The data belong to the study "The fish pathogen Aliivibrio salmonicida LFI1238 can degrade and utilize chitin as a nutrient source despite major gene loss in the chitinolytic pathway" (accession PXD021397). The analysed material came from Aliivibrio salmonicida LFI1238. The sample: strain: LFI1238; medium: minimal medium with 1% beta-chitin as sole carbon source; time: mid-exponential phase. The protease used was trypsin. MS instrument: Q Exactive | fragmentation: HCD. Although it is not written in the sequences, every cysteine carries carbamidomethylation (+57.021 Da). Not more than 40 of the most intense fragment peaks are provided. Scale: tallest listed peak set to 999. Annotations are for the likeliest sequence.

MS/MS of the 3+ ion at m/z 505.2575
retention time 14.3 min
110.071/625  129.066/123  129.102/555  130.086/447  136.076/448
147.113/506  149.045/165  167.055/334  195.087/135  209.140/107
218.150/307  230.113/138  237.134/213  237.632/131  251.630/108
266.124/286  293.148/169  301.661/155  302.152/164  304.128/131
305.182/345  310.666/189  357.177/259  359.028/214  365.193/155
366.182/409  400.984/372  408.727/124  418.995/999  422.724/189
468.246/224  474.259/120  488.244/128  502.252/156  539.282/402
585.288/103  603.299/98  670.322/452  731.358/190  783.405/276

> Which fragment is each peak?
110.071: Imm-H, 129.066: b2+, 129.102: y1-H2O+, 130.086: y1-NH3+, 136.076: Imm-Y, 147.113: y1+, 195.087: internal-GH, 209.140: internal-HV-CO, 218.150: y2+, 230.113: internal-TQ, 237.134: internal-HV, 251.630: b5++, 266.124: b3+, 293.148: b6-H2O++, 302.152: b6++, 305.182: y3+, 357.177: b7-H2O++, 365.193: b4+, 366.182: b7++, 422.724: b8++, 468.246: y4+, 474.259: a5+, 488.244: b9++, 502.252: b5+, 539.282: y5+, 585.288: b6-H2O+, 603.299: b6+, 670.322: y6+, 731.358: b7+, 783.405: y7+

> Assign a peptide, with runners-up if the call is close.
AGHVHTQIMAYSAK
Est. probability: 0.99

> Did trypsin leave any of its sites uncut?
No missed sites.